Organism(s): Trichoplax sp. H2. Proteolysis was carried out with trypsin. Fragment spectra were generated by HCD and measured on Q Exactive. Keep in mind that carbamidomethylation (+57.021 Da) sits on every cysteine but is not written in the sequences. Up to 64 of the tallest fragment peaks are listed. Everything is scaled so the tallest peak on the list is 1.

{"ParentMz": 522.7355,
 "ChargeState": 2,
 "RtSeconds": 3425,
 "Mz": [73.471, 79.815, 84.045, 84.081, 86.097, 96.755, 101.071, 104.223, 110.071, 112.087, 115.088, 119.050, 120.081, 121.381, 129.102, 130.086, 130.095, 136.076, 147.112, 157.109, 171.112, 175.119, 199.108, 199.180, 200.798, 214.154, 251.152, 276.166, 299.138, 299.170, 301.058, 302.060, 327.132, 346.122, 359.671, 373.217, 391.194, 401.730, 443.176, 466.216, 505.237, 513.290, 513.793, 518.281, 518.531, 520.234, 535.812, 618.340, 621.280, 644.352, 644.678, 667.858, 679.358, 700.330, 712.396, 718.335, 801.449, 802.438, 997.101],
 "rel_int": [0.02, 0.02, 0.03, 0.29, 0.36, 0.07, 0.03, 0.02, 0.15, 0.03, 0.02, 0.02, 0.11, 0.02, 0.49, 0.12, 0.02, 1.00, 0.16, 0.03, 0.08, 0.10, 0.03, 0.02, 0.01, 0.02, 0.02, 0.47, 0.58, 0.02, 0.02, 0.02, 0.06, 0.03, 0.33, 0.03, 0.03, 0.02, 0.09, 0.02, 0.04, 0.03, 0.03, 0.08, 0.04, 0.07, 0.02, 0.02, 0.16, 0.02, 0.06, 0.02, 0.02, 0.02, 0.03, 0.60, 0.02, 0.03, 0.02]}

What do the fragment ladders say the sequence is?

With a charge of 2+, the precursor at m/z 522.7355 amounts to 1043.456 Da as a neutral molecule.

y ladder, starting at 19.018 for water plus a proton, read from the C-terminus:
y1 175.119: +156.101 = R
y2 276.166: +101.047 = T
y3 391.194: +115.028 = D
y4 520.234: +129.040 = E
y5 621.280: +101.046 = T
y6 718.335: +97.055 = P
Subtract the last y ion from the whole peptide (MH+): 326.13 = tentatively Y + Y

The steps fix <gap 326.13>PTEDTR, where a mass stands for residues that they leave open.

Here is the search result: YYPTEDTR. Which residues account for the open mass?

YY accounts for the 326.13 gap (calc. 326.127).
Whole peptide: calculated 1043.456 Da, measured 1043.456.

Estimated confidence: confident, 99%
Fragment matches: y1 175.119 | y2 276.166 | y3 391.194 | y4 520.234 | y5 621.280 | y6 718.335 | y6²⁺ 359.671 | b2 327.132 | y1-H2O 157.109 | y6-H2O 700.330 | a2 299.138 | int. PT-CO 171.112 | int. PT 199.108 | int. TED 346.122 | int. PTED 443.176 | imm. E-H2O 84.045 | imm. R-NH3 112.087 | imm. Y 136.076